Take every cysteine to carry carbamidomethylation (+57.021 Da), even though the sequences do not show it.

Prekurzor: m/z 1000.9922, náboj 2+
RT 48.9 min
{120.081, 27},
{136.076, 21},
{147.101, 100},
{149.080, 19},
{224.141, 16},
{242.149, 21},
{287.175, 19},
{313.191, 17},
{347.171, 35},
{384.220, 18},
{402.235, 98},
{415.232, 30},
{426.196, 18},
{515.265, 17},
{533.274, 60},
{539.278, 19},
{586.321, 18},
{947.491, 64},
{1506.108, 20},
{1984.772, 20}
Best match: AFAGIAESSGYPFAVMPSAK
How sure: possible, 60%
Observed mass: 1999.970 Da
Fragment matches: 120.081 immonium F; 136.076 immonium Y; 242.149 AGI internal; 287.175 y(3)-H2O+; 347.171 b(4)+; 384.220 y(4)-H2O+; 402.235 y(4)+; 415.232 PFAV internal; 515.265 y(5)-H2O+; 533.274 y(5)+; 947.491 y(9)+

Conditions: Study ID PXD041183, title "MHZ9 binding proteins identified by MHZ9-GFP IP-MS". This sample is of Oryza sativa origin. Recorded for this sample: material: etiolated seedlings; treatment: ethylene; dose: 10 μL/L; time: 8 h ethylene, 2-day-old seedlings; extract: GFP-Trap immunoprecipitation. The sample was digested using trypsin. What were the spectra measured on? Q Exactive.